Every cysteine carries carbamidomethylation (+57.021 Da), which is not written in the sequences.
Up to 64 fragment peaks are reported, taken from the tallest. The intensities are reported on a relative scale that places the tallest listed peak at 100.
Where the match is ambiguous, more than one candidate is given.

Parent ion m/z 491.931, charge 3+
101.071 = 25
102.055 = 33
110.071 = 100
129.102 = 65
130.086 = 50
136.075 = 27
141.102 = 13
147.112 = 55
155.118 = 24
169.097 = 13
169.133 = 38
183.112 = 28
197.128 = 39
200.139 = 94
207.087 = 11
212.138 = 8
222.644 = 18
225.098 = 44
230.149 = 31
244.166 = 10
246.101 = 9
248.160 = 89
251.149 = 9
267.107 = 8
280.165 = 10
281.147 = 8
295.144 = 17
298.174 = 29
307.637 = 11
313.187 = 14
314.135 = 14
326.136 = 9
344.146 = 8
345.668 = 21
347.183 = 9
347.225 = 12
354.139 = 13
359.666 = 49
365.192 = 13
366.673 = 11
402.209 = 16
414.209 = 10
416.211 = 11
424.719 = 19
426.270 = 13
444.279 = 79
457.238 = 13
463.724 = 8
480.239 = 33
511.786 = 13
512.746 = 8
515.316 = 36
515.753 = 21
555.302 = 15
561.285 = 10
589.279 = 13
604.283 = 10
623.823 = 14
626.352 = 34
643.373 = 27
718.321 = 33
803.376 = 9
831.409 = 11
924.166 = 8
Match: no confident match
Measured neutral mass: 1472.771 Da

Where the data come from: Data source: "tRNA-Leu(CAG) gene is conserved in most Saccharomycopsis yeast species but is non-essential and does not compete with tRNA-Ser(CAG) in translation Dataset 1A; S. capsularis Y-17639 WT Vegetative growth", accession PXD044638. Species of origin: Saccharomycopsis capsularis. Recorded for this sample: strain: NRRL Y-17639; genotype: wild type; material: cells; medium: YPD agar; time: vegetative growth, 3 days. Digestion of the proteins employed trypsin. Recorded with HCD fragmentation (instrument: Q Exactive).